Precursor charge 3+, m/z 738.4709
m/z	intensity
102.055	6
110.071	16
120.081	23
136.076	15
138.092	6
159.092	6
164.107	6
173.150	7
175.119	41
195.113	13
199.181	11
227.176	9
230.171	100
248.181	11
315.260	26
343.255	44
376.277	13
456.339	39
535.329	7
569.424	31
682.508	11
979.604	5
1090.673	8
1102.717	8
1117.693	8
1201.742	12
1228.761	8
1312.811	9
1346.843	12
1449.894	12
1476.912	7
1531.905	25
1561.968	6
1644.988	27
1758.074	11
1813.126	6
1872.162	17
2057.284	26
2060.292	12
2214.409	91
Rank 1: (+229.16)-ILIIGESGVGK(+229.16)SSLLLR
Assignment confidence: 90%
Modified residues: a TMT 6/10/11-plex tag on the N-terminus and a TMT 6/10/11-plex tag on K11 | Elemental formula: C95[13C]8H183N23[15N]2O27 | Theoretical neutral mass: 2212.3924 Da | From protein: Ras-related protein Rab-18 (RAB18, Q9NP72) | Position in protein: 11-27 | Taxon: Homo sapiens | Precursor neutral mass: 2212.391 Da
Labelled peaks:
230.17	tag ion
343.26	b1
175.12	y1
456.34	b2
569.42	b3
1644.99	y14
315.26	a1
1531.91	y13
682.51	b4
1758.07	y15
1102.72	y8
1813.13	b14
102.06	E immonium

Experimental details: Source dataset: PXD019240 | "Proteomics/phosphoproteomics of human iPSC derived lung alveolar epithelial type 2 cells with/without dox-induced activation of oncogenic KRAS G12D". Sample from Homo sapiens. Conditions of this sample: strain: iPSC line with NKX2-1 GFP and SFTPC tdTomato reporters; material: iPSC-derived alveolar epithelial type 2 cells; genotype: doxycycline-inducible KRAS G12D in AAVS1; extract: whole proteome; tmt mix: doxycycline vs vehicle. Proteolysis was carried out with trypsin. Instrument = Q Exactive HF-X. Where isotope peaks gave a fragment's charge, it was converted to its singly charged m/z.